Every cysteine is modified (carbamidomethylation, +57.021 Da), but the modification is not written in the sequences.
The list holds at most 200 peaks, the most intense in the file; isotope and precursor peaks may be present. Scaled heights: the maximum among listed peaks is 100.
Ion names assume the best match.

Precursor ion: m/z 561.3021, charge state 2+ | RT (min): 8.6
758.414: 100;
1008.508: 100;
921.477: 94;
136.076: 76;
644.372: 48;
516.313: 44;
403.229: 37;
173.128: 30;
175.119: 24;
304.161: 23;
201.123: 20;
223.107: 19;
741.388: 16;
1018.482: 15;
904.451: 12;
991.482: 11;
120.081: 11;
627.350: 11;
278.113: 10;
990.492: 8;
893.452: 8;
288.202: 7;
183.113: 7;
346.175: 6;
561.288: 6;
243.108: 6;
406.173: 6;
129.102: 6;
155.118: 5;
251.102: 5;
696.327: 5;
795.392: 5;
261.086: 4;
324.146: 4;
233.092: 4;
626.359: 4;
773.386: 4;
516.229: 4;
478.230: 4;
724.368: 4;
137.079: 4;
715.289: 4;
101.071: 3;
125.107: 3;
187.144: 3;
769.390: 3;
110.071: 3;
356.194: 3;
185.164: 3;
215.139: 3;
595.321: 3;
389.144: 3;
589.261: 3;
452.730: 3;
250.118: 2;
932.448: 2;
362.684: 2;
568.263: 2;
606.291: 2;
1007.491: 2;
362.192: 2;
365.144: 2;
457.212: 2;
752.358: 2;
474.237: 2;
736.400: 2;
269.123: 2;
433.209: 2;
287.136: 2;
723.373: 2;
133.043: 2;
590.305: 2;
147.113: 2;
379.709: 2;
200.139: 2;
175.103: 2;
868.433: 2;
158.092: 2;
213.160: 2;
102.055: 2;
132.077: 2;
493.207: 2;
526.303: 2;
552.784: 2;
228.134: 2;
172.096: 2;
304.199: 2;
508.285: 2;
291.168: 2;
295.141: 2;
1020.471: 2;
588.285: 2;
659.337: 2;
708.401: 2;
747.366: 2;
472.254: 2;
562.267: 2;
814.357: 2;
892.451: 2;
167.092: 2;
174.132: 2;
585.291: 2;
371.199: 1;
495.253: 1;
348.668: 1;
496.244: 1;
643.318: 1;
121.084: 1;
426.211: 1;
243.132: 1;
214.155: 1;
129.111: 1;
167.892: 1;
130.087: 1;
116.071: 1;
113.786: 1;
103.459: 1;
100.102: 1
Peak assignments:
101.07	Imm-Q
102.06	Imm-E
136.08	Imm-Y
137.08	Imm-Y+i
158.09	y1-NH3
173.13	a2
174.13	a2+i
175.12	y1
183.11	b2-H2O
185.16	internal LV-CO
201.12	b2
213.16	internal LV
223.11	internal SY-CO
233.09	internal SY-H2O
243.11	internal NQ
250.12	internal YN-CO
251.10	internal SY
278.11	internal YN
287.14	y2-NH3
304.16	y2
346.18	b3-H2O
356.19	internal NQL
365.14	internal SYN
371.20	y6-NH3²⁺
379.71	y6²⁺
403.23	y3
406.17	internal YNQ
452.73	y7-NH3²⁺
478.23	b4
493.21	internal SYNQ
496.24	y8-NH3²⁺
516.31	y4
552.78	precursor-NH3²⁺
589.26	b5-NH3
606.29	b5
626.36	y5-H2O
627.35	y5-NH3
644.37	y5
741.39	y6-NH3
758.41	y6
904.45	y7-NH3
921.48	y7
990.49	y8-H2O
991.48	y8-NH3
1008.51	y8
Potential peptides:
#1 LSYNQLVER [very strong, 99%]
Mods: none
Cleavages seen: 8 of 8
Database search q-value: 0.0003
Observed mass: 1120.590 Da

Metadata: Sample details: material: cells. Proteolysis was carried out with trypsin. Data were collected on Orbitrap Fusion Lumos.